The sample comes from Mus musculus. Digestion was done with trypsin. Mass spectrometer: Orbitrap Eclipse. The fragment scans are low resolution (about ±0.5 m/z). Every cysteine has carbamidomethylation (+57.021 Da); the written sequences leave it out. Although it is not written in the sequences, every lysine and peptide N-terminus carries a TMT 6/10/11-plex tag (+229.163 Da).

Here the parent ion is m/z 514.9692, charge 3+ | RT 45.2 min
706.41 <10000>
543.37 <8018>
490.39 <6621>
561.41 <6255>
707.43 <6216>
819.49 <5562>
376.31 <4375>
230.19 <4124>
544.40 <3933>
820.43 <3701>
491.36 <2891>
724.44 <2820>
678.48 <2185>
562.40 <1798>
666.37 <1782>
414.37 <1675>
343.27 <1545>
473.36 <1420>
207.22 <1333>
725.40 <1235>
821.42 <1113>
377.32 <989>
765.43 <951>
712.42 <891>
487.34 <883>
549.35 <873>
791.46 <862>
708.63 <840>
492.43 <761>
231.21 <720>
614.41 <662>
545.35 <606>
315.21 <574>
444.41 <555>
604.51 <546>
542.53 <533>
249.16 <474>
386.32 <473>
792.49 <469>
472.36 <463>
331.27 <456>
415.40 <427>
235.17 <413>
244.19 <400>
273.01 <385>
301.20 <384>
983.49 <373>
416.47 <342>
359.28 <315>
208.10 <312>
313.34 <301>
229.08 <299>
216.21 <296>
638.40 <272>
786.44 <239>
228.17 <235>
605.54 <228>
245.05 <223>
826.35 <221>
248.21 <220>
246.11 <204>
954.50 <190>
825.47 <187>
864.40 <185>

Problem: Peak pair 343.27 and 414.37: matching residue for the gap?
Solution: Observed 71.10, residue mass 71.04, matched to alanine (A).

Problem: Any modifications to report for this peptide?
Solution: No modifications to list.

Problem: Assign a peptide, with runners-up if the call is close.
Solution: LAEYLYANK - almost certain, 99%

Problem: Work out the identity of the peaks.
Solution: 376.31 y1 +K; 490.39 y2 +N; 561.41 y3 +A; 724.44 y4 +Y; 343.27 b1 +L; 414.37 b2 +A; 543.37 b3 +E; 706.41 b4 +Y; 819.49 b5 +L; 359.28 y1-NH3; 472.36 y2-H2O; 473.36 y2-NH3; 315.21 a1; 386.32 a2; 678.48 a4; 377.32 y1 M+1; 415.40 b2 M+1; 491.36 y2 M+1; 562.40 y3 M+1; 725.40 y4 M+1; 820.43 b5 M+1

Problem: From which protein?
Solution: NAD-dependent malic enzyme, mitochondrial (Me2, Q99KE1), residues 530 to 538.

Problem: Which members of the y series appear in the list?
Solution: y1, y2, y3 and y4.

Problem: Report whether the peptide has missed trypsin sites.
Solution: None.

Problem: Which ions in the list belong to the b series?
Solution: b1, b2, b3, b4 and b5.